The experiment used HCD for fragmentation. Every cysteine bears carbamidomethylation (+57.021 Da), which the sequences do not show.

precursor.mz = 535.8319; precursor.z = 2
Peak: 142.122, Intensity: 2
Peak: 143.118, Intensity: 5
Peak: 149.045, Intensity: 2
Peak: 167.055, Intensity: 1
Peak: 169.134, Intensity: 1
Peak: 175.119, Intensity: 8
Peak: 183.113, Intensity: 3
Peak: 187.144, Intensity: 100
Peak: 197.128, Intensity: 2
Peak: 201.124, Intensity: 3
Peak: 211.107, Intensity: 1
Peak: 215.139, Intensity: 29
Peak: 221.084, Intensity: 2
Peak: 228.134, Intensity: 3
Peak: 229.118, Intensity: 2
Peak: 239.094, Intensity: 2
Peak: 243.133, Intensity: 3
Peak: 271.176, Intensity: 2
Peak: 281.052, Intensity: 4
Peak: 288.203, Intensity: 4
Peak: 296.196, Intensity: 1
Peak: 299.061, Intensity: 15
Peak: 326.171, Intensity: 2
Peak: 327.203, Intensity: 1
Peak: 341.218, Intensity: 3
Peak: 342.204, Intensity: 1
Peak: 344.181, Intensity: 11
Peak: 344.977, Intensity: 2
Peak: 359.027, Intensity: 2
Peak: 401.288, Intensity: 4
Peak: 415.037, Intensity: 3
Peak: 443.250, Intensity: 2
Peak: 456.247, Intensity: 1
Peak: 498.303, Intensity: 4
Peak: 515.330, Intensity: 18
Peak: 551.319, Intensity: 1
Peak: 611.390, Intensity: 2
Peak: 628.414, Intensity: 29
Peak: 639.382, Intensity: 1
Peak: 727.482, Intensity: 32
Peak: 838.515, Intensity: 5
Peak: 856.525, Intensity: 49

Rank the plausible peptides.
TLEVINLLR
Posterior probability: 99%
Other candidates: none found

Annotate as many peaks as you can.
y(1) 175.12
y(2) 288.20
y(3) 401.29
y(4) 515.33
y(5) 628.41
y(6) 727.48
y(7) 856.53
b(2) 215.14
b(3) 344.18
b(4) 443.25
y(2)-NH3 271.18
y(4)-NH3 498.30
y(5)-NH3 611.39
y(7)-H2O 838.52
b(2)-H2O 197.13
b(3)-H2O 326.17
a(2) 187.14
internal EV-CO 201.12
internal EV-H2O 211.11
internal IN 228.13
internal EV 229.12
internal LE 243.13
internal VIN 327.20
internal INL 341.22
internal LEV 342.20
internal EVIN 456.25

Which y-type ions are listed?
y1, y2, y3, y4, y5, y6 and y7.

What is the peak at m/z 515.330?
Peak at m/z 515.330, assigned y(4): the last 4 residues (NLLR), charge 1+.

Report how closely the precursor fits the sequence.
The calculated m/z is 535.8320, so the error is -0.3 ppm.

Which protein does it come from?
Kelch-like protein 20 (KLHL20, Q9Y2M5), residues 54 to 62.